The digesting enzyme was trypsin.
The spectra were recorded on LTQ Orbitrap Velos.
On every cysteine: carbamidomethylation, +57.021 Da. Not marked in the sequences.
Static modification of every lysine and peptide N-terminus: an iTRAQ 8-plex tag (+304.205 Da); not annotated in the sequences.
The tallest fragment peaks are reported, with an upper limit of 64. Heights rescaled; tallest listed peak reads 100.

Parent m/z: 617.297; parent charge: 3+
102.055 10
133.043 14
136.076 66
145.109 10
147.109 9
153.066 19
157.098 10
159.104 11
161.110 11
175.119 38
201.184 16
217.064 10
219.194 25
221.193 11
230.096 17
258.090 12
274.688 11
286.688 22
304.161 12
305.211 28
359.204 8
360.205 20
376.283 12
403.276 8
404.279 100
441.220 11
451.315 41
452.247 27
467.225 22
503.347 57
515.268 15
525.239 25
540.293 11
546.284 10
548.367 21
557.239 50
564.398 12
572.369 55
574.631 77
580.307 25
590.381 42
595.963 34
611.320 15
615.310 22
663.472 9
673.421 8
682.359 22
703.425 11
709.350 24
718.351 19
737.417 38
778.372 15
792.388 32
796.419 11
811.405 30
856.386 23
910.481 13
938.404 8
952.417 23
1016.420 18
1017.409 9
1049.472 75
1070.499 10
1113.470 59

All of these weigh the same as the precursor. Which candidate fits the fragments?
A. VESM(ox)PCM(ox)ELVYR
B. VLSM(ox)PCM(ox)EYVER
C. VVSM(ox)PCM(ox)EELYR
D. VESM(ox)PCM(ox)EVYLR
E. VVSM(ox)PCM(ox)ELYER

Choice E (VVSM(ox)PCM(ox)ELYER). b and y ion matches: 2 for A, 3 for B, 11 for C, 2 for D and 13 for E.

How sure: confident
Ion assignments: 102.055 is imm E | 133.043 is imm C(cam) | 136.076 is imm Y | 175.119 is y1 | 230.096 is int PC-CO | 258.090 is int PC | 304.161 is y2 | 305.211 is intact tag | 376.283 is a1 | 404.279 is b1 | 467.225 is y3 | 503.347 is b2 | 525.239 is y8-CH4SO^2 | 557.239 is y8^2 | 572.369 is b3-H2O | 580.307 is y4 | 590.381 is b3 | 595.963 is prec-CH4SO^3 | 673.421 is b4-CH4SO | 709.350 is y5 | 737.417 is b4 | 792.388 is y6-CH4SO | 856.386 is y6 | 952.417 is y7-CH4SO | 1016.420 is y7 | 1049.472 is y8-CH4SO | 1113.470 is y8